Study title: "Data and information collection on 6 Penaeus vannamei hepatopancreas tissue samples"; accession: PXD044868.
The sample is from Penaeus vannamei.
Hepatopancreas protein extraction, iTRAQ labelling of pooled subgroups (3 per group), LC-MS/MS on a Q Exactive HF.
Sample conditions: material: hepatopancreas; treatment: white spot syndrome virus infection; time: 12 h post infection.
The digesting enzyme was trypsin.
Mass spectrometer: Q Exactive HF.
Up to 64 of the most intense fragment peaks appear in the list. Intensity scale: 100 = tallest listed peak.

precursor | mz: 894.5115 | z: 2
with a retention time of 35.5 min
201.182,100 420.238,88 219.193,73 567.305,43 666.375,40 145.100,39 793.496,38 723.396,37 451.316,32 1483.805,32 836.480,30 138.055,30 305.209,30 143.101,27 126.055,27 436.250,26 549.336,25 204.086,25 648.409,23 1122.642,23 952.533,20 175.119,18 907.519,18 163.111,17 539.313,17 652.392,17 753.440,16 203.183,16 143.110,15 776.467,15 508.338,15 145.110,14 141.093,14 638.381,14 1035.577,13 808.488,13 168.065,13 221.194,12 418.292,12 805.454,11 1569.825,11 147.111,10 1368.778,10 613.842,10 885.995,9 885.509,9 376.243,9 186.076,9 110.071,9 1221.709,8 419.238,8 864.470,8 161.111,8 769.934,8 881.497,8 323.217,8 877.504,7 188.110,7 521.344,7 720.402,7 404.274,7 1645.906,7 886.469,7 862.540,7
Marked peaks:
- y1, 451.316
- y2, 508.338
- y4, 652.392
- y5, 753.440
- y6, 881.497
- y7, 952.533
- y9, 1122.642
- y10, 1221.709
- y11, 1368.778
- b1, 420.238
- b2, 567.305
- b3, 666.375
- b4, 723.396
- b5, 836.480
- b6, 907.519
- b7, 1035.577
- y6-NH3, 864.470
- a2, 539.313
- a3, 638.381
- a5, 808.488
- parent-H2O²⁺, 885.509
- parent-NH3²⁺, 885.995
- whole tag, 305.209
Top candidate: [+304.2054]-DFVGIAQTGSGK[+304.2054] 0.99
Theoretical neutral mass: 1787.0039 Da; Error: +2.6 ppm; Intensity explained: 40%; Bond coverage: 10 of 11; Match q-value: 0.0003; Measured neutral mass: 1787.008 Da